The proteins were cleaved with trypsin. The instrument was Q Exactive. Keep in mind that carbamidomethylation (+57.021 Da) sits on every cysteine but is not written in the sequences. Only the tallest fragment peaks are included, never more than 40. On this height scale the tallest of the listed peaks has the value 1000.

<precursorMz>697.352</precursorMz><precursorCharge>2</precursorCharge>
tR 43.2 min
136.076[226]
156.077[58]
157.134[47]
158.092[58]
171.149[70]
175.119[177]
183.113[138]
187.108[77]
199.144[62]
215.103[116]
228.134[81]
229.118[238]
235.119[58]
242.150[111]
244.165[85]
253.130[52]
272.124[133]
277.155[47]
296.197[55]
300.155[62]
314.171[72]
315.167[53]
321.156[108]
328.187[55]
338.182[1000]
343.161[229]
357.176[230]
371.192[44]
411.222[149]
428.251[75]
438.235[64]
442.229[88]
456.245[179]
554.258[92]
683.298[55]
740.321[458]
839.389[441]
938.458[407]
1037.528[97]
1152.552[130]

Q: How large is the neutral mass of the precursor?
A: M = (m/z − 1.00728) × 2 = 1392.689 Da.

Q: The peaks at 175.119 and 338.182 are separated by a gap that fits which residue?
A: For a gap of 163.063, the match is tyrosine (Y), with residue mass 163.063.

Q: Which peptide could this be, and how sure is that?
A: GAIDVVVGETDYR
Estimated confidence: high, 99%

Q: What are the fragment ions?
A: imm(Y) = 136.076, y1-NH3 = 158.092, int VV-CO = 171.149, y1 = 175.119, int DV-CO = 187.108, int VV = 199.144, int DV = 215.103, int ID = 229.118, b3 = 242.150, int AID = 300.155, int DVV = 314.171, y2-NH3 = 321.156, int IDV = 328.187, y2 = 338.182, b4 = 357.176, a5 = 428.251, b5-H2O = 438.235, b5 = 456.245, y4 = 554.258, y5 = 683.298, y6 = 740.321, y7 = 839.389, y8 = 938.458, y9 = 1037.528, y10 = 1152.552

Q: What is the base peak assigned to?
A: m/z 338.182 = y2; the last 2 residues (YR), charge 1+.

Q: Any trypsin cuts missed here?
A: Zero missed sites.